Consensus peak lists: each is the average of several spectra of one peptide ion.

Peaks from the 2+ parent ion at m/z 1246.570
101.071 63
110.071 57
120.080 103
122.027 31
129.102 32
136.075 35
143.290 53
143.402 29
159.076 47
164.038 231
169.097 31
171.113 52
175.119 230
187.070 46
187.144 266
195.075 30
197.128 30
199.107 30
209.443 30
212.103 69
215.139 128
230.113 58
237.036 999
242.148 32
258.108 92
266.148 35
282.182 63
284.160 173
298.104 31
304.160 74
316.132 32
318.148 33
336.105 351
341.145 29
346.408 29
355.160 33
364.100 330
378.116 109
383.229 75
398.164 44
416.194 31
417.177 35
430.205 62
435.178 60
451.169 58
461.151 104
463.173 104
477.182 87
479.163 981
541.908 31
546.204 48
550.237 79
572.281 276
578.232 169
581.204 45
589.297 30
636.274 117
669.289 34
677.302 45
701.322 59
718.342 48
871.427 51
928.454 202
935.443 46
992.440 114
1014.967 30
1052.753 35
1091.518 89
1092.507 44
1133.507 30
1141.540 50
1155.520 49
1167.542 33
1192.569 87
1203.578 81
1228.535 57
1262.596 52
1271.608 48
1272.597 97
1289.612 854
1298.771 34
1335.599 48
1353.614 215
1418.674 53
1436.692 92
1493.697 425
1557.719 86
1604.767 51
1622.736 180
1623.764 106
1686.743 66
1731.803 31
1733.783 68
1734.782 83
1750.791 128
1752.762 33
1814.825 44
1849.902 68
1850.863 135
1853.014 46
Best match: TLC[Hex]VVQEGFPTYGGLEGGAM[Oxidation]ER [0.99]
Elemental formula: C106H166N26O39S2
Share of listed intensity explained: 40%
Bonds covered: 11 of 21
Species: Escherichia coli
Order not fixed by the main ion series: T1-L2, C3-V5, P10-T11, Y12-G13, G14-E16, G17-M20
Peak identities: y1 (175.119) | y2 (304.160) | y6 (636.274) | y11 (1155.520) | y13 (1353.614) | y13(2+) (677.302) | y16 (1686.743) | y17 (1814.825) | b2 (215.139) | b7 (935.443) | b8 (992.440) | b13 (1557.719) | y6-CH4SO (572.281) | y7-CH4SO (701.322) | y9-CH4SO (871.427) | y10-CH4SO (928.454) | y11-CH4SO (1091.518) | y12-CH4SO (1192.569) | y13-CH4SO (1289.612) | y13-H2O (1335.599) | y14-CH4SO (1436.692) | y15-CH4SO (1493.697) | y16-CH4SO (1622.736) | y17-CH4SO (1750.791) | b2-H2O (197.128) | a2 (187.144) | immonium Q (101.071) | immonium F (120.080) | immonium Y (136.075) | y11-CH4SO isotope (1092.507) | y16-CH4SO isotope (1623.764)

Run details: The sample was sourced from Escherichia coli. Fragmentation was done with HCD.